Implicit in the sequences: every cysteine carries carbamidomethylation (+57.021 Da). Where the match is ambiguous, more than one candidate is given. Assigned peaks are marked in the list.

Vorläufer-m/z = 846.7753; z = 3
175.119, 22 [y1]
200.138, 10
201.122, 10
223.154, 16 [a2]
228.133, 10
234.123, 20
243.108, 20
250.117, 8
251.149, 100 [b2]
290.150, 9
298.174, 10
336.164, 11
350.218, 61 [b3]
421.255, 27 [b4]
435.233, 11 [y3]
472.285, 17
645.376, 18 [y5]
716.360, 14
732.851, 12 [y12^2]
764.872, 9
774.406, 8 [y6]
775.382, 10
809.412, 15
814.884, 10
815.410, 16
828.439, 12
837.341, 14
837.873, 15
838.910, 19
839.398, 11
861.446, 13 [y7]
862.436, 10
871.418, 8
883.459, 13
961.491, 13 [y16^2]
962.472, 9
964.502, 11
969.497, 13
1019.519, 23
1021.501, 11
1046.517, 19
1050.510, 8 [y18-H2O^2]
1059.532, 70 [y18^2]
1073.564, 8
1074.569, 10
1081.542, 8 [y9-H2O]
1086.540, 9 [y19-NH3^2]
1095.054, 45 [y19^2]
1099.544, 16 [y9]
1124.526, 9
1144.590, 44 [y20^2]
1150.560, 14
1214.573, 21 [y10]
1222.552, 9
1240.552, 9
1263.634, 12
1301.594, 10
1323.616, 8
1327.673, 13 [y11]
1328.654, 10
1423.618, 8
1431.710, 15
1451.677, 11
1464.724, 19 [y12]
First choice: LHVAPVNETLHIDTHSEPIPYR
Confidence in the match: confident, 99%
Elemental formula: C114H176N32O34 | Theoretical neutral mass: 2537.3027 Da | Backbone bonds with an ion: 13 of 21 | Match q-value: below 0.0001 | Organism: Nasonia vitripennis | Observed mass: 2537.304 Da

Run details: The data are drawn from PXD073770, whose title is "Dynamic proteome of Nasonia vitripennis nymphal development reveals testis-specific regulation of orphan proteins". The specimen is from Nasonia vitripennis. Enzymatic digestion was performed using trypsin. The mass spectrometer used for acquisition was Q Exactive HF.